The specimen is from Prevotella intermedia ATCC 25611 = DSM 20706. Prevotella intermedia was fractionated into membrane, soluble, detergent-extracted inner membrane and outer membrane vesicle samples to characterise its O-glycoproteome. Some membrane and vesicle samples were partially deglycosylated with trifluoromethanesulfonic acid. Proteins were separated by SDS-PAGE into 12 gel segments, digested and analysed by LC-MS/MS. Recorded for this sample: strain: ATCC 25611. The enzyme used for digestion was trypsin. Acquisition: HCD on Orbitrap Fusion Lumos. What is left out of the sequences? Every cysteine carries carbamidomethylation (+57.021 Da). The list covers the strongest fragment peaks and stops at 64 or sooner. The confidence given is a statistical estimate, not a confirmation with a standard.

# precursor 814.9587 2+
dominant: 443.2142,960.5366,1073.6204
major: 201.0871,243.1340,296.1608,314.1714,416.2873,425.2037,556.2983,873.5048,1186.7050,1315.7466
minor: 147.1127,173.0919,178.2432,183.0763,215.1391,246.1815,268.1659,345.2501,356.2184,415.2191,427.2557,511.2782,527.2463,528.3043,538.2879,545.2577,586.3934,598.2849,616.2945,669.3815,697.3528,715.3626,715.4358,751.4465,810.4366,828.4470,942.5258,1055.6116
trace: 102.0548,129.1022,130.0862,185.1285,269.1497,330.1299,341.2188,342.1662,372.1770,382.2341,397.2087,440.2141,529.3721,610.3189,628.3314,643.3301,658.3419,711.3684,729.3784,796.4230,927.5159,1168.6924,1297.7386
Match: EAIEILSGTEGIAVVK
Estimated probability: 99%
Mods: none | Share of listed intensity explained: 84% | Observed mass: 1627.903 Da | Order taken from the database: E1-A2, G8-T9
Peaks accounted for:
| m/z | ion |
|---|---|
| 102.0548 | a1+ |
| 129.1022 | y1-H2O+ |
| 130.0862 | y1-NH3+ |
| 147.1127 | y1+ |
| 173.0919 | a2+ |
| 183.0763 | b2-H2O+ |
| 185.1285 | internal AI |
| 201.0871 | b2+ |
| 215.1391 | internal IE-CO |
| 243.1340 | internal IE |
| 246.1815 | y2+ |
| 296.1608 | b3-H2O+ |
| 314.1714 | b3+ |
| 341.2188 | internal GIAV |
| 345.2501 | y3+ |
| 356.2184 | internal IEI |
| 415.2191 | a4+ |
| 416.2873 | y4+ |
| 425.2037 | b4-H2O+ |
| 427.2557 | internal AIEI |
| 443.2142 | b4+ |
| 528.3043 | y11-H2O++ |
| 529.3721 | y5+ |
| 538.2879 | b5-H2O+ |
| 556.2983 | b5+ |
| 586.3934 | y6+ |
| 669.3815 | b6+ |
| 715.4358 | y7+ |
| 873.5048 | y9+ |
| 942.5258 | y10-H2O+ |
| 960.5366 | y10+ |
| 1055.6116 | y11-H2O+ |
| 1073.6204 | y11+ |
| 1168.6924 | y12-H2O+ |
| 1186.7050 | y12+ |
| 1297.7386 | y13-H2O+ |
| 1315.7466 | y13+ |